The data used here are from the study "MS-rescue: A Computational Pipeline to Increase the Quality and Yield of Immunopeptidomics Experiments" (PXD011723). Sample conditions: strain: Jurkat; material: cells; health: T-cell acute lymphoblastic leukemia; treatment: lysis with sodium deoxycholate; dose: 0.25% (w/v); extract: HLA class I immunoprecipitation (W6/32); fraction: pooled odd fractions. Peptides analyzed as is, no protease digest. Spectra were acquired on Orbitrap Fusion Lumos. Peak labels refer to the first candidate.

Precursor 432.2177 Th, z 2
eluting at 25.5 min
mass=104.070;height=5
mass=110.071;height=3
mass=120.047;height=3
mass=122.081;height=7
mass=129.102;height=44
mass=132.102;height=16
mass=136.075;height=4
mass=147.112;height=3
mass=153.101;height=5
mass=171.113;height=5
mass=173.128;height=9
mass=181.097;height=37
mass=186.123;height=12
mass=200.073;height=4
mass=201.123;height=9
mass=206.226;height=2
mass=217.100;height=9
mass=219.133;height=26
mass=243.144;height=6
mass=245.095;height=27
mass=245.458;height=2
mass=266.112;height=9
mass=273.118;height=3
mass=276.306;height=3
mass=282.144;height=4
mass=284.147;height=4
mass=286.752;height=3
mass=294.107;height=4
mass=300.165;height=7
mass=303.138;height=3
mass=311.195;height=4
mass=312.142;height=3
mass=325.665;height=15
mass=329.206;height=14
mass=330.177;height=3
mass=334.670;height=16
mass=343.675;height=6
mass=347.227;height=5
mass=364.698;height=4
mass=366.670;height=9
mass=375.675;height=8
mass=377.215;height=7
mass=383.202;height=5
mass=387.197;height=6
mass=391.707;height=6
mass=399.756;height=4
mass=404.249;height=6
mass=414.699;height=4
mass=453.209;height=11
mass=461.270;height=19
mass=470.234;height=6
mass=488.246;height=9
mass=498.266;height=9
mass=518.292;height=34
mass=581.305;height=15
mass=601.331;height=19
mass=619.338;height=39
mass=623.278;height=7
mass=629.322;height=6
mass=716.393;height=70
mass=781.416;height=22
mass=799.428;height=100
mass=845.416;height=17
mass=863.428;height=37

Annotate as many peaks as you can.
[(132.102, "y1"), (219.133, "y2"), (347.227, "y3"), (404.249, "y4"), (461.270, "y5"), (518.292, "y6"), (619.338, "y7"), (716.393, "y8"), (245.095, "b2"), (366.670, "b8^2"), (201.123, "y2-H2O"), (601.331, "y7-H2O"), (181.097, "b2-CH4SO"), (282.144, "b3-CH4SO"), (453.209, "b6-CH4SO"), (581.305, "b7-CH4SO"), (120.047, "a1"), (217.100, "a2"), (863.428, "p"), (243.144, "internal-GGK"), (273.118, "internal-TGGG"), (300.165, "internal-GGGK"), (330.177, "internal-GGKS"), (498.266, "internal-PTGGGK")]

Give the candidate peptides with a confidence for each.
M(ox)PTGGGKSL
ID confidence: secure, 99%

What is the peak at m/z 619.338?
Identity of m/z 619.338: y7 - the last 7 residues (TGGGKSL), charge 1+.

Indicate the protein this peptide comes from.
ATP-dependent DNA helicase Q1 (RECQL, P46063), residues 113 to 121; number of other genes with the same peptide: 1.

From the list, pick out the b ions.
b2 and b8.